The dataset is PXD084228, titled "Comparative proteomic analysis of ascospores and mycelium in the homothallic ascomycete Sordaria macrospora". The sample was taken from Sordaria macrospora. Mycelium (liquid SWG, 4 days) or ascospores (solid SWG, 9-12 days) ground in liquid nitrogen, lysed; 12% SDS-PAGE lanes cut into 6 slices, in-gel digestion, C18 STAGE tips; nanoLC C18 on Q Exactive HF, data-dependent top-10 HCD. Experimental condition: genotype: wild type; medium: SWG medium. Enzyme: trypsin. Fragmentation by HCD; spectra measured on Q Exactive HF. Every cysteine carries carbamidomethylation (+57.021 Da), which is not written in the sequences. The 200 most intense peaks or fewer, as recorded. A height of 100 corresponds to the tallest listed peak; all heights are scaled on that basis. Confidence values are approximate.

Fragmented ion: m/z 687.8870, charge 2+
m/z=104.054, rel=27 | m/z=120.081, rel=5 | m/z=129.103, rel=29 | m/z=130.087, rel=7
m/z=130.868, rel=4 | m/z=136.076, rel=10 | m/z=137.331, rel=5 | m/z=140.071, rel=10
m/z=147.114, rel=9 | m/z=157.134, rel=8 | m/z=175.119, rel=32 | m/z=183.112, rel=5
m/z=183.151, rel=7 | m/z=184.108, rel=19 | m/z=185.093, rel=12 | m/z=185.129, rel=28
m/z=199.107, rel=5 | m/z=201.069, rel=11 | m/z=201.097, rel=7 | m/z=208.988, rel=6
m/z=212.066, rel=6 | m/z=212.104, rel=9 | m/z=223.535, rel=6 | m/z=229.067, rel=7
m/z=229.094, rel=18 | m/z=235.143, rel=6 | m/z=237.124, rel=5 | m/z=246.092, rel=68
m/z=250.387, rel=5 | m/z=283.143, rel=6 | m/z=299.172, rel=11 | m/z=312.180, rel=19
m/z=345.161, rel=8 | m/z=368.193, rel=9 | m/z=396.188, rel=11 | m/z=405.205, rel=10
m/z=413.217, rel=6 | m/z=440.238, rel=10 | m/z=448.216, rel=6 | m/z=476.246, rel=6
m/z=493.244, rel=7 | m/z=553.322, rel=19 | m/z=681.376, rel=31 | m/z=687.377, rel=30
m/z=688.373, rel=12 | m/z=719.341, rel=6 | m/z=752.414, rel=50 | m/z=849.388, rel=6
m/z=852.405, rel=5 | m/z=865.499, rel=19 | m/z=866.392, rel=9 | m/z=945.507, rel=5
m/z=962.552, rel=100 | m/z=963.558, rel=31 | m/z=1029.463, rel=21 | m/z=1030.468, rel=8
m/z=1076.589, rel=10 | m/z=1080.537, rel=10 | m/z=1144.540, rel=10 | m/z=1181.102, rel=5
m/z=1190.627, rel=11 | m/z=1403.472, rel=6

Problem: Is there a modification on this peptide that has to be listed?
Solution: No, none to report.

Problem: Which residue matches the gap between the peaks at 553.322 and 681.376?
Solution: Spacing 128.054 -> glutamine (Q), residue mass 128.059.

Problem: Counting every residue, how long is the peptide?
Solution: Length: 12 residues.

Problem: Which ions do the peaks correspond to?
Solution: {"175.119": "y1", "312.180": "y2", "440.238": "y3", "553.322": "y4", "681.376": "y5", "752.414": "y6", "865.499": "y7", "962.552": "y8", "1076.589": "y9", "1190.627": "y10", "185.129": "b2", "299.172": "b3", "413.217": "b4", "368.193": "y6-NH3++", "396.188": "b4-NH3", "493.244": "b5-NH3", "157.134": "a2", "184.108": "int NP-CO", "201.097": "int NN-CO", "212.104": "int NP", "229.094": "int NN", "963.558": "y8 isotope"}

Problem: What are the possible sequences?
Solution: LANNPLAQLQHR - very high, 99%

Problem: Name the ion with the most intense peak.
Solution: The ion y8 gives the peak at m/z 962.552; it corresponds to the last 8 residues (PLAQLQHR), charge 1+.

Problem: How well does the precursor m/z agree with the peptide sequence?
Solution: By calculation the m/z is 687.8837, which means an error of +4.8 ppm.